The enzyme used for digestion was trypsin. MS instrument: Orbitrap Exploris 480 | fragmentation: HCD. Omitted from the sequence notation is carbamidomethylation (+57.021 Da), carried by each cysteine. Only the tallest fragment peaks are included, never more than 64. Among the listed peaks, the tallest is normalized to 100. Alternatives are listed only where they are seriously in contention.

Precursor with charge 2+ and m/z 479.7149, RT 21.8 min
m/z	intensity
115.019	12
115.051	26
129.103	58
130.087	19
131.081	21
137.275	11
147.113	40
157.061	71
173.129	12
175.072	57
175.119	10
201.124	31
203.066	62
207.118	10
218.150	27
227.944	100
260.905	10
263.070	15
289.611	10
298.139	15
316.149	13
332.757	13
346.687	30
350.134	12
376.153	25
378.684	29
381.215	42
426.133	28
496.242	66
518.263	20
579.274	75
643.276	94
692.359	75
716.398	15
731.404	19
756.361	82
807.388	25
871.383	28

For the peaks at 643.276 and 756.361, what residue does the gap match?
Observed 113.085, residue mass 113.084, matched to leucine or isoleucine (L/I).

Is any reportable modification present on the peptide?
Yes. Mods: oxidation on M4.

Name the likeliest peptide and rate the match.
SDLM[Oxidation]DYAK (0.99)

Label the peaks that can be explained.
y1-H2O (129.103), y1-NH3 (130.087), y1 (147.113), a2 (175.072), y2-NH3 (201.124), b2 (203.066), y2 (218.150), M[Oxidation]D internal (263.070), b3-H2O (298.139), b3 (316.149), y6-CH4SO 2+ (346.687), DYA internal (350.134), DLM[Oxidation] internal (376.153), y6 2+ (378.684), y3 (381.215), M[Oxidation]DY internal (426.133), y4 (496.242), y5-CH4SO (579.274), y5 (643.276), y6-CH4SO (692.359), y6 (756.361), y7-CH4SO (807.388), y7 (871.383)

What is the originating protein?
Argininosuccinate synthase (GW7_16540, G5AMV5, Heterocephalus glaber), residues 208 to 215 (other genes whose proteins hold it: 1).

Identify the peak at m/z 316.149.
Ion: b3. m/z: 316.149. Corresponds to the first 3 residues (SDL), charge 1+.

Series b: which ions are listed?
b2 and b3.

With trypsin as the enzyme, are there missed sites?
The peptide contains none.